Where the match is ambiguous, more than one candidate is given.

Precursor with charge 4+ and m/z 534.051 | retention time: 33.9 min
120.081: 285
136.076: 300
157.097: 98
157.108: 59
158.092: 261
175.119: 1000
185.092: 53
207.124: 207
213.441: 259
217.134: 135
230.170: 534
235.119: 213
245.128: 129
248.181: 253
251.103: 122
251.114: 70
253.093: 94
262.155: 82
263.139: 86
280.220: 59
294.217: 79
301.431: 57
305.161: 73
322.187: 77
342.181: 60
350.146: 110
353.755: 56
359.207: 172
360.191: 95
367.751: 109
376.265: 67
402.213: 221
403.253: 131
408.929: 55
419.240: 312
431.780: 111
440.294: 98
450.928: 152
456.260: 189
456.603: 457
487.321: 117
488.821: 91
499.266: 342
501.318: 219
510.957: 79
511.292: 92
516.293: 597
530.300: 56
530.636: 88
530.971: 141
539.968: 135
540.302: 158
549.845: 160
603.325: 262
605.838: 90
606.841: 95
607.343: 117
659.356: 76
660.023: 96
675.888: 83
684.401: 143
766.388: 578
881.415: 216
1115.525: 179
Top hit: (tmt)-K(tmt)FQRPHDYSPPFR
Confidence in the match: 99%
Elemental formula: C94[13C]8H151N25[15N]2O23; Calculated monoisotopic mass: 2132.1685 Da; Matched intensity: 75%; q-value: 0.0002; Taxon: Mus musculus; Neutral mass: 2132.175 Da; Residues the ladder does not order: P5-H6
Annotation:
y_1 175.119
y_2 322.187
y_3 419.240
y_4 516.293
y_5 603.325
y_6 766.388
y_7 881.415
y_9 1115.525
b_1²⁺ 294.217
b_2²⁺ 367.751
b_3²⁺ 431.780
b_7²⁺ 684.401
b_7³⁺ 456.603
b_8³⁺ 510.957
b_9³⁺ 539.968
y_1-H2O 157.108
y_1-NH3 158.092
y_2-NH3 305.161
y_3-NH3 402.213
y_4-NH3 499.266
b_4-NH3²⁺ 501.318
b_5-NH3²⁺ 549.845
b_7-NH3²⁺ 675.888
SP-CO internal 157.097
SP internal 185.092
PH-CO internal 207.124
PF-CO internal 217.134
PH internal 235.119
PF internal 245.128
YS internal 251.103
HD internal 253.093
PPF internal 342.181
PHD internal 350.146
immonium F 120.081
immonium Y 136.076
tag ion 230.170
b_8³⁺ M+1 511.292
b_9³⁺ M+1 540.302

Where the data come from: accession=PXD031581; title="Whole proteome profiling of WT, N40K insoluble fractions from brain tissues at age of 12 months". The sample under study is from Mus musculus. Recorded for this sample: run type: fraction series; material: hippocampus; time: 12 months of age; extract: RIPA-insoluble fraction (8 M urea, 2% SDS); tmt mix: wild type and N40K transgenic; fraction: 28. Protein cleavage by trypsin. Acquisition: HCD on Q Exactive HF.